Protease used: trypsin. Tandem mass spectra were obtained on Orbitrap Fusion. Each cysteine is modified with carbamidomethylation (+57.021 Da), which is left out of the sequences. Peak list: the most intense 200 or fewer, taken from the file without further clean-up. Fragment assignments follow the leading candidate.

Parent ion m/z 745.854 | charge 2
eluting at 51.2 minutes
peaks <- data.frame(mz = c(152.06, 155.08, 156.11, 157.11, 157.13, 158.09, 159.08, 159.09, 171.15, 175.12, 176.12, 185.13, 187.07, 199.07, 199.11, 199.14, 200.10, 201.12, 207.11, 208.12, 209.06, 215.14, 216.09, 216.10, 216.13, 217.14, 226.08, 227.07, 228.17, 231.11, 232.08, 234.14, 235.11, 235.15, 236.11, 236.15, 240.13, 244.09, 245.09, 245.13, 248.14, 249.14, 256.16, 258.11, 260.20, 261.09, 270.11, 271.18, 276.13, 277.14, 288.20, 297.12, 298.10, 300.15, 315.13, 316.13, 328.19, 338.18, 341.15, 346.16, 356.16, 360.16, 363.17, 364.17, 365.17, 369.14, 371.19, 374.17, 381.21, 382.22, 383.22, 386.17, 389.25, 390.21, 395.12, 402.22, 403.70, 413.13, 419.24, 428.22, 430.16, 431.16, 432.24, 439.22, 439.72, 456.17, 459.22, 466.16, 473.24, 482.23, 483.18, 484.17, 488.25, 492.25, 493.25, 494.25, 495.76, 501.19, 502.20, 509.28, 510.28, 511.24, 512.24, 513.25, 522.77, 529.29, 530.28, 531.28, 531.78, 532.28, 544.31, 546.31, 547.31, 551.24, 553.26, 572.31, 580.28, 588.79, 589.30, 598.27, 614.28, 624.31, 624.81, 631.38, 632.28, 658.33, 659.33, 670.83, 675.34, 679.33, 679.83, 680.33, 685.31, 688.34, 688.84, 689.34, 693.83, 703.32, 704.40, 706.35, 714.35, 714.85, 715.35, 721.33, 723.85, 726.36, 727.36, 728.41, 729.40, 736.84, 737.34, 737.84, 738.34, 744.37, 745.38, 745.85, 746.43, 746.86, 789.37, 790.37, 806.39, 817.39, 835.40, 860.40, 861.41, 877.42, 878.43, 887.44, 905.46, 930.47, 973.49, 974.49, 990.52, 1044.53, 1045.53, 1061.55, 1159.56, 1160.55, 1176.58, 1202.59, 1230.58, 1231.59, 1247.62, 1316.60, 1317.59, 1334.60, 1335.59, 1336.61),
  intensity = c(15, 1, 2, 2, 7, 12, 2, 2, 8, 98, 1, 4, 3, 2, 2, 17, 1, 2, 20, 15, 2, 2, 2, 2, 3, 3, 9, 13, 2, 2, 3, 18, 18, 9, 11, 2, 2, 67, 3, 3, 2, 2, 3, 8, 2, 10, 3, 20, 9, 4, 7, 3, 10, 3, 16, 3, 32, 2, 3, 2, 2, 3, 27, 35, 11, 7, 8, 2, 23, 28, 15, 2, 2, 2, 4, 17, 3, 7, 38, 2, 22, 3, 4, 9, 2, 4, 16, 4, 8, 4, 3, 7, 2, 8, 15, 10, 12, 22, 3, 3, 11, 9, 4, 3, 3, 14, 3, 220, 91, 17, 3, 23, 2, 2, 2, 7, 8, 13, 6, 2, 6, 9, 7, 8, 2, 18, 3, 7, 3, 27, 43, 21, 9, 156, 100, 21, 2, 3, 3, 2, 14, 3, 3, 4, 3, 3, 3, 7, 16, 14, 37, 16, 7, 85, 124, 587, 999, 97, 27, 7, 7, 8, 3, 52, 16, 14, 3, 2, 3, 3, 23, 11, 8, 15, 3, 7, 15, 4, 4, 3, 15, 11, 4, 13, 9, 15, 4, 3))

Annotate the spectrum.
175.12 = y1, 546.31 = y4, 675.34 = y5, 806.39 = y6, 403.70 = y6²⁺, 877.42 = y7, 439.22 = y7²⁺, 990.52 = y8, 495.76 = y8²⁺, 1061.55 = y9, 531.28 = y9²⁺, 1176.58 = y10, 588.79 = y10²⁺, 1247.62 = y11, 624.31 = y11²⁺, 688.34 = y12²⁺, 244.09 = b2, 315.13 = b3, 430.16 = b4, 501.19 = b5, 614.28 = b6, 685.31 = b7, 1316.60 = b12, 157.11 = y1-H2O, 158.09 = y1-NH3, 529.29 = y4-NH3, 658.33 = y5-NH3, 789.37 = y6-NH3, 860.40 = y7-NH3, 973.49 = y8-NH3, 1044.53 = y9-NH3, 522.77 = y9-NH3²⁺, 1159.56 = y10-NH3, 580.28 = y10-NH3²⁺, 1230.58 = y11-NH3, 679.33 = y12-H2O²⁺, 679.83 = y12-NH3²⁺, 226.08 = b2-H2O, 227.07 = b2-NH3, 297.12 = b3-H2O, 298.10 = b3-NH3, 413.13 = b4-NH3, 483.18 = b5-H2O, 484.17 = b5-NH3, 216.10 = a2, 736.84 = p-H2O²⁺, 737.34 = p-NH3²⁺, 745.85 = p²⁺, 157.13 = int. AL-CO, 159.08 = int. AD-CO, 185.13 = int. AL, 187.07 = int. AD, 200.10 = int. QA, 256.16 = int. ALA, 258.11 = int. ADA, 261.09 = int. ME, 300.15 = int. DAL, 371.19 = int. ADAL, 386.17 = int. QADA, 176.12 = y1 iso1, 245.09 = b2 iso1, 316.13 = b3 iso1, 431.16 = b4 iso1, 439.72 = y7²⁺ iso1, 502.20 = b5 iso1, 531.78 = y9²⁺ iso1, 532.28 = y9²⁺ iso2, 589.30 = y10²⁺ iso1, 624.81 = y11²⁺ iso1, 680.33 = y12-NH3²⁺ iso1, 688.84 = y12²⁺ iso1, 689.34 = y12²⁺ iso2, 737.84 = p-NH3²⁺ iso1, 738.34 = p-NH3²⁺ iso2, 790.37 = y6-NH3 iso1, 861.41 = y7-NH3 iso1, 878.43 = y7 iso1, 974.49 = y8-NH3 iso1, 1045.53 = y9-NH3 iso1, 1160.55 = y10-NH3 iso1, 1231.59 = y11-NH3 iso1, 1317.59 = b12 iso1

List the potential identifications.
DQADALAMESQRR
Assignment confidence: confident, 99%